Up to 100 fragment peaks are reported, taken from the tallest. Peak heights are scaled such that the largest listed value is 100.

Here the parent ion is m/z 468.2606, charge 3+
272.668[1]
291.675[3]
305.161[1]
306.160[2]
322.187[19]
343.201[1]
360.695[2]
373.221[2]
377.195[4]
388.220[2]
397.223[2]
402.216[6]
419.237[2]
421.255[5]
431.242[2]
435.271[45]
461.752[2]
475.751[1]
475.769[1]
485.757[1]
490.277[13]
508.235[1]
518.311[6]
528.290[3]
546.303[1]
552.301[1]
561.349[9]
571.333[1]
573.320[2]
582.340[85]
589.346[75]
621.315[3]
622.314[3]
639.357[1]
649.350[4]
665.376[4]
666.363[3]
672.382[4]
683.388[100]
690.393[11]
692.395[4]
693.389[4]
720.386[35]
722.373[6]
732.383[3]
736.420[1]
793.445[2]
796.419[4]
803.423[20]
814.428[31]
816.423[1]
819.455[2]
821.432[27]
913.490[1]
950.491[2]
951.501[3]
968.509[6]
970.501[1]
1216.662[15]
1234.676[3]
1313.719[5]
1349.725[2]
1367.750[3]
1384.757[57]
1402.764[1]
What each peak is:
y2 322.187
y3 435.271
y4 582.340
y4²⁺ 291.675
y5 683.388
y6 814.428
y7 913.490
y10 1234.676
y11²⁺ 666.363
b3 306.160
b4 377.195
b5 490.277
b6 589.346
b7 720.386
b7²⁺ 360.695
b8 821.432
b9 968.509
y2-NH3 305.161
y5-H2O 665.376
y6-H2O 796.419
y10-H2O 1216.662
y11-H2O 1313.719
b6-H2O 571.333
b8-H2O 803.423
b8-H2O²⁺ 402.216
b9-H2O 950.491
b9-H2O²⁺ 475.751
a6 561.349
a7 692.395
parent 1402.764
internal PHAL 419.237
internal HALV 421.255
internal PHALV 518.311
internal PHALVM 649.350
Candidate: APHALVMTFLFR (confidence 0.99)
Modifications: none
Mass error: +0.6 ppm
Explained intensity: 81%
Bonds covered: 10 of 11
Source protein: Peroxisomal membrane protein 4 (Pxmp4, Q9JJW0)
Location: 45-56
Order taken from the database: F11-R12

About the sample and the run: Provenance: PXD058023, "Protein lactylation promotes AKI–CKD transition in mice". Sampled organism(s): Mus musculus. Conditions of this sample: material: kidney. Peptides were produced with trypsin as the protease. The instrument used was timsTOF Pro. Fragment m/z values are singly charged equivalents where a charge could be assigned, and as recorded otherwise.